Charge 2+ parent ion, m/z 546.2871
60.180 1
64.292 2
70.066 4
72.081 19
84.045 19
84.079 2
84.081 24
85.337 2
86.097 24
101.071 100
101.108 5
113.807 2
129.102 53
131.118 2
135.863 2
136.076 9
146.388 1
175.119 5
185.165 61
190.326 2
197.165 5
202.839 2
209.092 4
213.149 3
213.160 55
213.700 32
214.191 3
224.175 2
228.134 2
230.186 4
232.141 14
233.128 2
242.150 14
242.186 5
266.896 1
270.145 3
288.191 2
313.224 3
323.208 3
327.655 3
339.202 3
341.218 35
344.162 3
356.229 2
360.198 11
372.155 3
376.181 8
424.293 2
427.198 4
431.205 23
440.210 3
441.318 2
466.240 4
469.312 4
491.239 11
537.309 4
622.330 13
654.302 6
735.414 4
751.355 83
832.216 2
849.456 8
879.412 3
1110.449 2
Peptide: VLQPYMQGR
Estimated probability: 99%
PTMs: none
Mass error: +0.3 ppm
Share of listed intensity explained: 67%
Bond coverage: 7 of 8
Protein: serine--tRNA ligase (CNAG_01435, J9VKD0)
Location: 429-437
Species: Cryptococcus neoformans
Measured neutral mass: 1090.560 Da
Order taken from the database: V1-L2
Matched peaks: imm(Q) at 101.071; y(6) at 751.355; a(2) at 185.165; b(2) at 213.160; b(3) at 341.218; imm(L/I) at 86.097; imm(V) at 72.081; imm(Q-NH3) at 84.045; internal LQ at 242.150; y(2) at 232.141; y(3) at 360.198; y(4) at 491.239; imm(Y) at 136.076; y(6)(2+) at 376.181; y(5) at 654.302; y(1) at 175.119; imm(P) at 70.066; b(3)-H2O at 323.208; y(5)(2+) at 327.655; y(7) at 879.412; y(7)(2+) at 440.210; internal LQP at 339.202; a(3) at 313.224
Likely also present: KINLGVGAYR, charge 2, m/z 545.82; its peaks: b(2) at 242.186; b(3) at 356.229; y(4) at 466.240; b(4) at 469.312; y(6) at 622.330; y(7) at 735.414; y(8) at 849.456

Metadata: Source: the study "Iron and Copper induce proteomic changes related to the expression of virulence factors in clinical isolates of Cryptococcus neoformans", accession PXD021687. The biological material was derived from Cryptococcus neoformans VNI. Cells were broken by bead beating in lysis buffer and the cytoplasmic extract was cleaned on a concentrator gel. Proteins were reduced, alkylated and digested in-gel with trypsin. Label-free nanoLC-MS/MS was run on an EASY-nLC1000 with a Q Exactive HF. Sample details: strain: clinical isolate 2807 (VNI); material: cytoplasmic protein extract of yeast cells; medium: minimal medium. Digestion of the proteins employed trypsin. Analysis was carried out on Q Exactive HF.